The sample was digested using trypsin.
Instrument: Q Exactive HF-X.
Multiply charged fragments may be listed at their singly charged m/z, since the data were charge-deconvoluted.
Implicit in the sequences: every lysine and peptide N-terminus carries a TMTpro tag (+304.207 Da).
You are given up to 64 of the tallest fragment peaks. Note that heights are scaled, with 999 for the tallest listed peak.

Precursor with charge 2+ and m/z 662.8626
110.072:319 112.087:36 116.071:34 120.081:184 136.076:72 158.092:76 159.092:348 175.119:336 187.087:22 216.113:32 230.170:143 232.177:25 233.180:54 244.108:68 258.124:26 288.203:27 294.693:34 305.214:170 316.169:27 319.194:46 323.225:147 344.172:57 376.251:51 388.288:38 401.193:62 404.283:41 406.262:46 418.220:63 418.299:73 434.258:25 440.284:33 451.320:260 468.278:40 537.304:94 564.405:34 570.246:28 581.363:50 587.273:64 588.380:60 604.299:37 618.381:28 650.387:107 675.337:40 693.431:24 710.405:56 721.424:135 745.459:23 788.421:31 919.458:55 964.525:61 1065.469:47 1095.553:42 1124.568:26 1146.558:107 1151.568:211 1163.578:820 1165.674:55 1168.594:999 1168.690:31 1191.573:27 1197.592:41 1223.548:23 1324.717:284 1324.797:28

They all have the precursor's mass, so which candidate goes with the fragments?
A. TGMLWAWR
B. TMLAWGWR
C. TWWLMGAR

Option B.

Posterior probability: 0.99
Peak labels:
ion	m/z
W immonium	159.092
y1	175.119
prec	1324.717
cleaved tag	305.214
b4	721.424
b3	650.387
b2	537.304
y1-NH3	158.092
y4-NH3	587.273
y3	418.220
y3-NH3	401.193
b6	964.525
y2-NH3	344.172
y7	919.458
b1	406.262
y5	675.337
y4	604.299
R-NH3 immonium	112.087
y6	788.421
int(MLA)	316.169
a4	693.431